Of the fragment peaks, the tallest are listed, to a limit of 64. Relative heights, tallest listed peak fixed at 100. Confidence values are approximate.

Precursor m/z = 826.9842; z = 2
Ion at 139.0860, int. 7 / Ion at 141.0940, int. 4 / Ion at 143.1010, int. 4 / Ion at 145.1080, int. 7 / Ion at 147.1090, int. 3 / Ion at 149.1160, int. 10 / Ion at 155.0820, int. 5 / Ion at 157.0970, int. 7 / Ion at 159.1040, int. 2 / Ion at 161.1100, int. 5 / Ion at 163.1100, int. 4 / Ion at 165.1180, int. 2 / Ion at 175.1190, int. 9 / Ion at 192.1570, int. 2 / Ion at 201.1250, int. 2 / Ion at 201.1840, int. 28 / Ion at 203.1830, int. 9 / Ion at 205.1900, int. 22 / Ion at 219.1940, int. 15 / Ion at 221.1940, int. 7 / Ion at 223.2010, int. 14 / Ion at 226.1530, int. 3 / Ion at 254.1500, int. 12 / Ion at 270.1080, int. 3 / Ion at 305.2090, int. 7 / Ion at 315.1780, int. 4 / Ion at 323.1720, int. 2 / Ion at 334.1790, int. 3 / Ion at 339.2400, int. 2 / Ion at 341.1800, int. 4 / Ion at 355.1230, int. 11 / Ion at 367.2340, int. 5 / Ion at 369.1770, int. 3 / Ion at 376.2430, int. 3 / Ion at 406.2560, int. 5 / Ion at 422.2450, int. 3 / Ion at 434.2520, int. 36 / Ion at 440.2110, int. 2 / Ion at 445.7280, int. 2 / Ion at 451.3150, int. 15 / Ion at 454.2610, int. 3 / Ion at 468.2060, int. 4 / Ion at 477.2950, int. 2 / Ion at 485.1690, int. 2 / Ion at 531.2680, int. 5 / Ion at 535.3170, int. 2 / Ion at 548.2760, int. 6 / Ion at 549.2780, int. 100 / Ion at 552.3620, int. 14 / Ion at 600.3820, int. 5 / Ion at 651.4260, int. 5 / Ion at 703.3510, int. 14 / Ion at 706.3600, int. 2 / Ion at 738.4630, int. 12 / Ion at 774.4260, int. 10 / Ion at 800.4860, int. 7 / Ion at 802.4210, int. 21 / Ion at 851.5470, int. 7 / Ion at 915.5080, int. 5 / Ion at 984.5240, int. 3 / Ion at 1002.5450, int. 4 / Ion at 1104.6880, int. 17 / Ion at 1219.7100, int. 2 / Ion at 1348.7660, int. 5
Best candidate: (itraq8)-EDPGVISVTK(itraq8)
Probability: 99%
Mods: an iTRAQ 8-plex tag on the N-terminus and an iTRAQ 8-plex tag on K10
Theoretical neutral mass: 1651.9606 Da
Bonds covered: 8 of 9
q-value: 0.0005
Organism: Phaeodactylum tricornutum
Measured neutral mass: 1651.954 Da
Annotated peaks: 155.0820: internal PG, 157.0970: internal GV, 254.1500: internal PGV, 270.1080: internal DPG, 305.2090: cleaved tag, 367.2340: internal PGVI, 369.1770: internal DPGV, 406.2560: a1, 434.2520: b1, 451.3150: y1, 454.2610: internal PGVIS, 531.2680: b2-H2O, 549.2780: b2, 552.3620: y2, 651.4260: y3, 703.3510: b4, 738.4630: y4, 774.4260: a5, 802.4210: b5, 851.5470: y5, 915.5080: b6, 984.5240: b7-H2O, 1002.5450: b7, 1104.6880: y8, 1219.7100: y9

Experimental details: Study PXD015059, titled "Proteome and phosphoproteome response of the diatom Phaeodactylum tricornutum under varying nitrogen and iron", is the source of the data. Material from Phaeodactylum tricornutum was analysed. Conditions of this sample: material: cells. Digestion of the proteins employed trypsin. Measured on LTQ Orbitrap Velos.